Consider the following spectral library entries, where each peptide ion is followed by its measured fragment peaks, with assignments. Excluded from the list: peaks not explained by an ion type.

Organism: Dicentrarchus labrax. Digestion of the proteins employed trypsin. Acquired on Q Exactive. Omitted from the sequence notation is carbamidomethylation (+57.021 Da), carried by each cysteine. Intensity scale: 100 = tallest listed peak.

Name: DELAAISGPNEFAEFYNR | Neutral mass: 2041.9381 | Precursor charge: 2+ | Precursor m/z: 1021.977
1) 157.1337  5 (int LA-CO)
2) 175.1189  9 (y1)
3) 185.1286  5 (int LA)
4) 201.1237  12 (int IS)
5) 217.0820  11 (a2)
6) 245.0768  37 (b2)
7) 289.1623  8 (y2)
8) 358.1606  36 (b3)
9) 429.1989  31 (b4)
10) 452.2249  8 (y3)
11) 472.2403  11 (a5)
12) 482.2245  7 (b5-H2O)
13) 500.2346  35 (b5)
14) 599.2932  17 (y4)
15) 613.3222  6 (b6)
16) 799.3703  8 (y6)
17) 946.4428  14 (y7)
18) 1286.5778  26 (y10)
19) 1343.6049  43 (y11)
20) 1413.6202  8 (y12-NH3)
21) 1430.6332  100 (y12)
22) 1543.7297  22 (y13)
23) 1614.7605  11 (y14)
ID confidence: firm

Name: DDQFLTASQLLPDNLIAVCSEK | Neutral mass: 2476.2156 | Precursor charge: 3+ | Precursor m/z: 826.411
1) 187.1445  29 (int LT-CO)
2) 213.0873  14 (int PD)
3) 215.1396  11 (int LT)
4) 216.0984  14 (int SQ)
5) 231.0617  16 (b2)
6) 242.1499  7 (int QL)
7) 244.0931  11 (int DQ)
8) 327.1306  26 (int PDN)
9) 329.1822  9 (int SQL)
10) 359.1205  32 (b3)
11) 363.1880  9 (y3)
12) 400.2202  8 (int ASQL)
13) 440.2149  25 (int LPDN)
14) 506.1898  24 (b4)
15) 523.2195  37 (y4)
16) 553.3000  12 (int PDNLI)
17) 619.2729  11 (b5)
18) 622.2874  25 (y5)
19) 623.3168  9 (y11++)
20) 693.3248  55 (y6)
21) 773.3472  12 (b7-H2O)
22) 806.4091  43 (y7)
23) 919.4943  9 (y8)
24) 1033.5375  13 (y9)
25) 1119.5342  12 (b10)
26) 1148.5636  9 (y10)
27) 1245.6179  100 (y11)
28) 1358.7069  9 (y12)
ID confidence: firm